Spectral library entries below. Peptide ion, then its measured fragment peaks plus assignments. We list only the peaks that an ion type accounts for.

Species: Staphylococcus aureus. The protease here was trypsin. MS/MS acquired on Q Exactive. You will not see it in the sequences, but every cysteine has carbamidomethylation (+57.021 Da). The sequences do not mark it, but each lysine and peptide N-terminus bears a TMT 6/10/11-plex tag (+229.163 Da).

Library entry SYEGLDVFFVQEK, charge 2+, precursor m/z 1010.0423
120.081 = 12 [immonium F]
230.170 = 80 [whole tag]
289.207 = 9 [a1]
317.202 = 26 [b1]
376.275 = 42 [y1]
452.270 = 11 [a2]
480.265 = 19 [b2]
505.318 = 26 [y2]
581.312 = 13 [a3]
609.307 = 34 [b3]
616.349 = 9 [y3-17]
633.376 = 43 [y3]
666.328 = 23 [b4]
732.445 = 28 [y4]
751.418 = 13 [a5]
779.412 = 17 [b5]
876.428 = 4 [b6-18]
879.512 = 25 [y5]
894.439 = 100 [b6]
965.513 = 4 [a7]
993.508 = 38 [b7]
1026.581 = 26 [y6]
1112.580 = 7 [a8]
1125.649 = 27 [y7]
1140.576 = 37 [b8]
1240.677 = 16 [y8]
1259.649 = 7 [a9]
1287.643 = 29 [b9]
1386.712 = 16 [b10]
1410.781 = 14 [y10]
1514.771 = 8 [b11]
1539.826 = 5 [y11]
1643.816 = 5 [b12]
1702.883 = 6 [y12]
Conf.: 99%

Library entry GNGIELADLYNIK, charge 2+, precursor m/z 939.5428
136.076 = 9 [immonium Y]
230.170 = 86 [whole tag]
287.191 = 12 [b1]
373.240 = 8 [a2]
376.276 = 79 [y1]
401.235 = 17 [b2]
458.256 = 28 [b3]
489.360 = 32 [y2]
543.345 = 32 [a4]
571.340 = 33 [b4]
603.403 = 38 [y3]
672.387 = 13 [a5]
700.383 = 70 [b5]
766.466 = 25 [y4]
785.472 = 8 [a6]
813.467 = 40 [b6]
879.550 = 47 [y5]
884.503 = 26 [b7]
930.535 = 15 [precursor-18^2+]
994.577 = 18 [y6]
999.530 = 100 [b8]
1065.615 = 22 [y7]
1112.615 = 31 [b9]
1178.699 = 17 [y8]
1247.686 = 7 [a10]
1275.680 = 20 [b10]
1307.741 = 16 [y9]
1389.722 = 30 [b11]
1502.807 = 12 [b12]
Conf.: 99%

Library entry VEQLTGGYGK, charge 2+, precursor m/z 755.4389
230.170 = 100 [whole tag]
301.244 = 19 [a1]
329.239 = 24 [b1]
376.276 = 23 [y1]
430.286 = 7 [a2]
433.297 = 17 [y2]
458.281 = 28 [b2]
558.346 = 8 [a3]
586.340 = 34 [b3]
596.361 = 7 [y3]
653.381 = 10 [y4]
671.429 = 8 [a4]
699.424 = 20 [b4]
710.404 = 28 [y5]
800.472 = 12 [b5]
811.451 = 32 [y6]
914.515 = 9 [b7]
924.535 = 18 [y7]
1052.595 = 11 [y8]
1077.578 = 9 [b8]
1181.637 = 20 [y9]
Conf.: 99%

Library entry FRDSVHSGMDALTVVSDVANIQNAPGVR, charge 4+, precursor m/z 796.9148
175.119 = 10 [y1]
186.087 = 3 [int. AN]
302.134 = 5 [int. DSV]
411.235 = 10 [y4-17]
428.262 = 31 [y4]
499.298 = 11 [y5]
613.341 = 16 [y6]
648.367 = 5 [b3]
724.373 = 5 [y7-17]
741.400 = 30 [y7]
854.484 = 9 [y8]
951.501 = 3 [y9-17]
968.527 = 19 [y9]
971.526 = 6 [b6]
1022.538 = 4 [y10-17]
1039.564 = 21 [y10]
1138.633 = 4 [y11]
1246.620 = 4 [b9]
1253.660 = 4 [y12]
1340.693 = 7 [y13]
1361.646 = 51 [b10]
1432.683 = 50 [b11]
1517.772 = 7 [a12]
1545.768 = 31 [b12]
1628.805 = 100 [b13-18]
1646.814 = 34 [b13]
1717.888 = 3 [a14]
1727.871 = 20 [b14-18]
1745.883 = 16 [b14]
1844.951 = 8 [b15]
2029.000 = 4 [b17-18]
2047.010 = 23 [b17]
2331.160 = 3 [b20]
Conf.: 99%

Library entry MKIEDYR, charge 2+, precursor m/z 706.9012
136.075 = 5 [immonium Y]
175.119 = 15 [y1]
230.170 = 37 [whole tag]
321.155 = 6 [y2-17]
338.182 = 100 [y2]
453.209 = 4 [y3]
538.314 = 11 [b5^2+]
697.902 = 4 [precursor-18^2+]
698.388 = 9 [precursor-17^2+]
718.468 = 6 [b2]
831.553 = 3 [b3]
960.595 = 6 [b4]
1075.621 = 56 [b5]
Conf.: 98%

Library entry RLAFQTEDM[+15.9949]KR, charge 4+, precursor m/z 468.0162
101.071 = 15 [immonium Q]
120.081 = 78 [immonium F]
158.092 = 13 [y1-17]
175.119 = 45 [y1]
230.170 = 74 [whole tag]
386.271 = 17 [b1]
482.329 = 35 [b2-17]
532.377 = 15 [y2]
615.414 = 100 [y3-64]
689.466 = 20 [a4]
700.434 = 20 [b4-17]
717.461 = 18 [b4]
730.441 = 16 [y4-64]
817.525 = 17 [a5]
845.520 = 33 [b5]
918.572 = 16 [a6]
935.024 = 20 [precursor^2+]
946.567 = 18 [b6]
960.531 = 36 [y6-64]
1162.642 = 31 [a8]
1190.636 = 92 [b8]
1235.658 = 16 [y8-64]
Conf.: 99%